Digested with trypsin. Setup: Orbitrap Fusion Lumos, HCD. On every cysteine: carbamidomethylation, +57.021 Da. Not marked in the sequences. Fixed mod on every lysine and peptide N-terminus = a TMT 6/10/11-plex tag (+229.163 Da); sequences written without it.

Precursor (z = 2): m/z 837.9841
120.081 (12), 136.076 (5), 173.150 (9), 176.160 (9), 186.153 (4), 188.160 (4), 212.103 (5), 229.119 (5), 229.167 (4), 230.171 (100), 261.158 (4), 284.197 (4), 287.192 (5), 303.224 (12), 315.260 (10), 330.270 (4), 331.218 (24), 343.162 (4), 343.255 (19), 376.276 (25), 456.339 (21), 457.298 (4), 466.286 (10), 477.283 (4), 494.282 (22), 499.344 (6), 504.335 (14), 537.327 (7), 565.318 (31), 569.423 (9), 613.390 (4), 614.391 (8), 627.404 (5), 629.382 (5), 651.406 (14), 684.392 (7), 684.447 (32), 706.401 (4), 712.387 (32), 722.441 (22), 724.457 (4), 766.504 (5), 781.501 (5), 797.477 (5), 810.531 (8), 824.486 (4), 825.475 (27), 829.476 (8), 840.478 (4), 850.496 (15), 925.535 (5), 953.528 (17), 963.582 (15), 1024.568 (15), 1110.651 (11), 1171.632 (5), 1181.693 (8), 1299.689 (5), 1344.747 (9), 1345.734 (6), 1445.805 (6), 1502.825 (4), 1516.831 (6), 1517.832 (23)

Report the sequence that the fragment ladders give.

The precursor's neutral mass is 1673.954 Da, given m/z 837.9841 and charge 2+.

The y ions, taken from the C-terminus, build up from water plus a proton (19.018):
y1 376.276: +357.258 = K(+229.16)
y2 504.335: +128.059 = Q
y3 651.406: +147.071 = F
y4 722.441: +71.035 = A
y5 850.496: +128.055 = Q
y6 963.582: +113.086 = L/I
y7 1110.651: +147.069 = F
y8 1181.693: +71.042 = A
y9 1344.747: +163.054 = Y
Step from the final y ion to the whole peptide (MH+): 330.21 = T with the terminal +229.16

Take a proton (1.007) as the start and read the b series from the N-terminus:
b1 331.218: +330.211 = T with the terminal +229.16
b2 494.282: +163.064 = Y
b3 565.318: +71.036 = A
b4 712.387: +147.069 = F
b5 825.475: +113.088 = L/I
b6 953.528: +128.053 = Q
b7 1024.568: +71.040 = A
b8 1171.632: +147.064 = F
b9 1299.689: +128.057 = Q
Mass difference, last b ion to MH+ minus H2O: 357.26 = K(+229.16)

The sequence assigned to this spectrum is TYAFLQAFQK, and its computed mass is 1673.955 Da. Caveat: nothing in these steps tells L from I.

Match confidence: 0.99
Assigned peaks:
376.276	y1
504.335	y2
651.406	y3
722.441	y4
850.496	y5
963.582	y6
1110.651	y7
1181.693	y8
1344.747	y9
331.218	b1
494.282	b2
565.318	b3
712.387	b4
825.475	b5
953.528	b6
1024.568	b7
1171.632	b8
1299.689	b9
303.224	a1
466.286	a2
537.327	a3
684.392	a4
797.477	a5
925.535	a6
829.476	parent-17^2
261.158	internal FL
120.081	imm F
136.076	imm Y
230.171	intact tag
1345.734	y9 iso1